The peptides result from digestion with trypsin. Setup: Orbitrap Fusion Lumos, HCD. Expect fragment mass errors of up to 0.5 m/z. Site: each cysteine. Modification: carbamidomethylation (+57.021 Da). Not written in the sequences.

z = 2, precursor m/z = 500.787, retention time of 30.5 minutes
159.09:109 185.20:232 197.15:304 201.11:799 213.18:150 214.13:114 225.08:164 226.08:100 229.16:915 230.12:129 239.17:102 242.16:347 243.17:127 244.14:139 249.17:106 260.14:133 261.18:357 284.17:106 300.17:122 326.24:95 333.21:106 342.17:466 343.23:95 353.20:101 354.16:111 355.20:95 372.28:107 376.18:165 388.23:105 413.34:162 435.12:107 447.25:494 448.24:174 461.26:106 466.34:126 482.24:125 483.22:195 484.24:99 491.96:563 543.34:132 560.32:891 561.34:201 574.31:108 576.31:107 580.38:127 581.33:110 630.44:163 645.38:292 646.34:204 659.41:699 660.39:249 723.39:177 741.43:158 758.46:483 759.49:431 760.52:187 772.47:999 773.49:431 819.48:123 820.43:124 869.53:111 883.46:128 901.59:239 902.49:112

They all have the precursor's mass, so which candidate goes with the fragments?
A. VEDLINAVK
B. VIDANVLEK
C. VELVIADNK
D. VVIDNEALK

Final answer: C, VELVIADNK.

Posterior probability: 99%
Matched peaks:
mz,ion
201.11,a2
229.16,b2
244.14,y2-17
261.18,y2
342.17,b3
376.18,y3
447.25,y4
448.24,y4 M+1
491.96,prec-18^2
543.34,y5-17
560.32,y5
561.34,y5 M+1
659.41,y6
660.39,y6 M+1
772.47,y7
773.49,y7 M+1
901.59,y8
902.49,y8 M+1